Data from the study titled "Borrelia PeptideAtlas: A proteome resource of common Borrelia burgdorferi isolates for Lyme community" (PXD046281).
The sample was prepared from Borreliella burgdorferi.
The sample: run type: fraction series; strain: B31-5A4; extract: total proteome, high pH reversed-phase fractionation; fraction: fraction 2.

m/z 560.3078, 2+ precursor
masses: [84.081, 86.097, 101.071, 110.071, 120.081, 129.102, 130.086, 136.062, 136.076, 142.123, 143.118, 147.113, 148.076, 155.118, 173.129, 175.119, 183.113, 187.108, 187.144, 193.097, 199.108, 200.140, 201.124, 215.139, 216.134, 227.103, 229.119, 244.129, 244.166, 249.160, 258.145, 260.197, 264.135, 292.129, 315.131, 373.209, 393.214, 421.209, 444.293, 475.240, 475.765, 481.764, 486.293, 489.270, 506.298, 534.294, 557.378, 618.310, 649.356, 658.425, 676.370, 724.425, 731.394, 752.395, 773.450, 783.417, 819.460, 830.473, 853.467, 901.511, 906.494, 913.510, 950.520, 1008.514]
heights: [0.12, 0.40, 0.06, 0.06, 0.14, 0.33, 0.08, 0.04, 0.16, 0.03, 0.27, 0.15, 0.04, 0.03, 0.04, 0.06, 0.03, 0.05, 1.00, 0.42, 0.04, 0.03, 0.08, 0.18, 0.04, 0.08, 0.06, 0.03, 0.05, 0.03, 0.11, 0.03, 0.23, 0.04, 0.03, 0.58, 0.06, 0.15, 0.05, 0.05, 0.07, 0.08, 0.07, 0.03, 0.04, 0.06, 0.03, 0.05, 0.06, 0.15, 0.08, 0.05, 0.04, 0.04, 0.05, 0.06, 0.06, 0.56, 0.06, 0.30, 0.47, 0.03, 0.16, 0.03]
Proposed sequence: KLTN(+0.98)FAAEPK
P(correct): 99%
Alternatives: none in contention
Formula: C51H82N12O16 | Calculated mass: 1118.5972 Da | Neutral mass: 1118.601 Da | Stretches of unproven order: K1-F5
What each peak is:
* 373.21 = y3
* 86.10 = L/I immonium
* 129.10 = y1-H2O
* 147.11 = y1
* 120.08 = F immonium
* 84.08 = K-NH3 immonium
* 258.15 = y5²⁺
* 676.37 = b6
* 130.09 = y1-NH3
* 244.17 = y2